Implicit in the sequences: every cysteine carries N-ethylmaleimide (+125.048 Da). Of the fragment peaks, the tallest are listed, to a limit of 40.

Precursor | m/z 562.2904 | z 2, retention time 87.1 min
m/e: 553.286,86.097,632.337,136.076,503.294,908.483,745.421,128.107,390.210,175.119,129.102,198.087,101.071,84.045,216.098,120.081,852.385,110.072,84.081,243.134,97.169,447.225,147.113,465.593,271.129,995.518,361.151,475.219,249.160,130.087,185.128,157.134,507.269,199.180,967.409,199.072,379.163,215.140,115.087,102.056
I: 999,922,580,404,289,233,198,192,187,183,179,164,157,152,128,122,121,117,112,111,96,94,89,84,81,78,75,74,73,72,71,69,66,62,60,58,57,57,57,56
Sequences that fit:
- QSYIELSQR: 99%
Mods: none
Monoisotopic mass: 1122.5669 Da
Mass error: -0.6 ppm
Matched intensity: 74%
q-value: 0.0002
Neutral mass: 1122.566 Da
Peak annotations:
175.119: y1
390.210: y3
503.294: y4
632.337: y5
745.421: y6
908.483: y7
995.518: y8
216.098: b2
379.163: b3
198.087: b2-H2O
199.072: b2-NH3
361.151: b3-H2O
475.219: b4-NH3
101.071: a1
553.286: prec-H2O(2+)
215.140: internal IE-CO
243.134: internal IE
84.045: imm. E-H2O
86.097: imm. L/I
102.056: imm. E
136.076: imm. Y

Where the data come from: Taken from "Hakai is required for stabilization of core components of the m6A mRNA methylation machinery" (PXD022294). Sample from Drosophila melanogaster. Digest: trypsin. Measured on Q Exactive Plus (HCD).